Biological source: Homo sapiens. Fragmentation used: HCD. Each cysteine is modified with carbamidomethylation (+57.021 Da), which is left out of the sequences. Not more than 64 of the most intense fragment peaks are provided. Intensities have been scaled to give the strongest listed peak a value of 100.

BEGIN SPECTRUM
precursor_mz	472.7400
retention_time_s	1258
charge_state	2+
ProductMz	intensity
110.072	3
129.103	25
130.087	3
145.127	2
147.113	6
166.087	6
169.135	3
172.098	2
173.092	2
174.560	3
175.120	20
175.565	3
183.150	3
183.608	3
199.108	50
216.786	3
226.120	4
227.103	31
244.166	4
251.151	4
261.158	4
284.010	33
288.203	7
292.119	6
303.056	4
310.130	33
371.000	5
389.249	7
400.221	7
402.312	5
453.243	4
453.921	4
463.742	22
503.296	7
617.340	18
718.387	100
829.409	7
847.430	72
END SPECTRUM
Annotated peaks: 175.12 is y1, 288.20 is y2, 389.25 is y3, 503.30 is y4, 617.34 is y5, 718.39 is y6, 847.43 is y7, 227.10 is b2, 199.11 is a2, 463.74 is prec-18^2
Candidates:
1) PETNNTIR [90%]
Elemental formula: C38H65N13O15 | Mass error: -7.3 ppm | Protein match: Pre-mRNA-processing factor 39 (PRPF39, Q86UA1) | Residues: 182-189 | Organism: Homo sapiens | Precursor neutral mass: 943.465 Da | Order not shown by the fragments: none